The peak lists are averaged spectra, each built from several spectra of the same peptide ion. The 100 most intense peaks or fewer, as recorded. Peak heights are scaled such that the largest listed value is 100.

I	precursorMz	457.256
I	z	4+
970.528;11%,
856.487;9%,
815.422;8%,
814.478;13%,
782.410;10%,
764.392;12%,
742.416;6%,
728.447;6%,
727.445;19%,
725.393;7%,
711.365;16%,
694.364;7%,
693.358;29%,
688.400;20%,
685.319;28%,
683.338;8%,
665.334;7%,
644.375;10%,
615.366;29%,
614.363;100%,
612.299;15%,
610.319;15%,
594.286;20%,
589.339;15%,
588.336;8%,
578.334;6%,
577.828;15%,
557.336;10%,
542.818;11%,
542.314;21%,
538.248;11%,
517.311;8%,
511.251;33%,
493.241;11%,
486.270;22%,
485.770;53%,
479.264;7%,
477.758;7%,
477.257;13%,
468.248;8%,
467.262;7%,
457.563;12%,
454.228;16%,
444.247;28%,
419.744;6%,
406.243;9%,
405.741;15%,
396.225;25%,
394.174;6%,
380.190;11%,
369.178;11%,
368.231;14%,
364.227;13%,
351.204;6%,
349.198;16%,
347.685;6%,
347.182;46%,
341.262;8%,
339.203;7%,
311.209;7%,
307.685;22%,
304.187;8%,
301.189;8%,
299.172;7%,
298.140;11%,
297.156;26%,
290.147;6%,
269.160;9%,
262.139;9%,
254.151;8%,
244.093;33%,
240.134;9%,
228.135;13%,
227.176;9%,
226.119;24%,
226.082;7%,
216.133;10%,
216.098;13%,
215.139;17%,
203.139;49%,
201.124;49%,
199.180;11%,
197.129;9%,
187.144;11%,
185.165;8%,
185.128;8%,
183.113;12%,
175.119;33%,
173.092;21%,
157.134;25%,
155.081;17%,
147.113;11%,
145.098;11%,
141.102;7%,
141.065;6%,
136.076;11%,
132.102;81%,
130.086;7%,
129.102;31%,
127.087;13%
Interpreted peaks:
y(1) 175.119
b(2) 216.133
y(2) 290.147
y(5)-NH3++ 299.172
y(5)++ 307.685
b(3)-H2O 311.209
y(6)++ 364.227
b(8)-H2O++ 419.744
b(4) 444.247
int. NELP 454.228
b(9)-NH3++ 477.257
b(9)-NH3++ 13C 477.758
b(9)++ 485.770
b(9)++ 13C 486.270
y(4) 517.311
y(9)++ 542.314
y(9)++ 13C 542.818
b(5) 557.336
y(10)++ 577.828
y(10)++ 13C 578.334
y(5) 614.363
y(5) 13C 615.366
b(7)-H2O 725.393
y(6) 727.445
y(6) 13C 728.447
b(8) 856.487
b(9) 970.528
Candidate: SKLDLN[Deamidated]ALNELPKVDR
Confidence: good
Runners-up: nothing close
Share of listed intensity explained: 31%
Bonds covered: 12 of 15
Source protein: Phosphoadenosine 5'-phosphosulfate reductase (cysH, P17854)
Position in protein: 2-17

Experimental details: Sampled organism(s): Escherichia coli. These are HCD spectra.